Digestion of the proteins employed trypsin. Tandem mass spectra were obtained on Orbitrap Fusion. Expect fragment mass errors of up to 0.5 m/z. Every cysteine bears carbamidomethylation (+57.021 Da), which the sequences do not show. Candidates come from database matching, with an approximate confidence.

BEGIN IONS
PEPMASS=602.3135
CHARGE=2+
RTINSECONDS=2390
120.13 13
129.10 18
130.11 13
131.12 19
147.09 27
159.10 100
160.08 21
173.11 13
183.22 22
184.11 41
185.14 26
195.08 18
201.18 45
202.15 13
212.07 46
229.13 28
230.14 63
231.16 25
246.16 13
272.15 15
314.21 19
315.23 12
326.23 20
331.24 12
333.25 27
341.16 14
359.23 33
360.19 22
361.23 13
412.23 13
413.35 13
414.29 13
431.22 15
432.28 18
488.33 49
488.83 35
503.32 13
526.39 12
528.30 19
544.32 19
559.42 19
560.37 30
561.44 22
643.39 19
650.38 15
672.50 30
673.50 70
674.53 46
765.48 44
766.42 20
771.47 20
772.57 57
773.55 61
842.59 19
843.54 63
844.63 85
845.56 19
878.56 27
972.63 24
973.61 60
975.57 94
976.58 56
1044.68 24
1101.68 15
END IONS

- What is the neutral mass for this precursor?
  It is 1202.612 Da, since (m/z − 1.00728) × 2 gives that value.

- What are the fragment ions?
  immonium F	120.13
y1-H2O	129.10
y1	147.09
immonium W	159.10
a2	201.18
b2-NH3	212.07
b2	229.13
b3	326.23
y2	333.25
y3	432.28
y8++	488.33
y4	503.32
y5	650.38
y6	765.48
y6 13C	766.42
y7	878.56
y8	975.57
y8 13C	976.58

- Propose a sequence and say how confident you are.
  1. NNPLDFAVWK (confidence 99%)

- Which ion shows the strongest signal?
  Assignment for m/z 159.10: immonium W, i.e. the immonium ion of tryptophan.

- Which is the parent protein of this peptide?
  Cysteine--tRNA ligase (cysS, A9A2F2), residues 172 to 181.

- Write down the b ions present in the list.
  b2 and b3.